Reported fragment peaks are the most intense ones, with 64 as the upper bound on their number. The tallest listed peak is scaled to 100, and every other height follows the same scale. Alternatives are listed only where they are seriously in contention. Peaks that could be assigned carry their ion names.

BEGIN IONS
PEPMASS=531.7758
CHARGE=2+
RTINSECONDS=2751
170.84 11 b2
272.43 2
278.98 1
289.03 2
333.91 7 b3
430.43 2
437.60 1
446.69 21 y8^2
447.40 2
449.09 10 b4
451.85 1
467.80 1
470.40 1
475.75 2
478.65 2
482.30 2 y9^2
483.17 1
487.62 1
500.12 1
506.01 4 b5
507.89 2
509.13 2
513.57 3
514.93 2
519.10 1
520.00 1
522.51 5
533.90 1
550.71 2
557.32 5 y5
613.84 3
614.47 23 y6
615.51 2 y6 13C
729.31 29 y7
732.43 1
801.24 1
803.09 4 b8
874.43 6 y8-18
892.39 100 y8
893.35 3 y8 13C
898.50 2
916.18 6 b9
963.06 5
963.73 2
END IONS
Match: VAYDGPEALK, probability 0.99
Chemical formula: C48H75N11O16
Error: -2.1 ppm
Share of listed intensity explained: 80%
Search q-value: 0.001
From protein: Response regulator (Defa_17200, A0ABQ0E978)
Order not shown by the fragments: P6-A8

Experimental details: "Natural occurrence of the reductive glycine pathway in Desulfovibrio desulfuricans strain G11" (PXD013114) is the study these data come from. Sample organism: Desulfovibrio falkowii. Experimental condition: strain: G11 (DSM 7057); material: cells; medium: heterotrophic (acetate/H2/CO2/sulphate); time: late exponential phase. The proteins underwent trypsin digestion. Fragmentation was carried out by CID, with LTQ Orbitrap as the instrument. Fragment masses are of low resolution, good to about 0.5 m/z.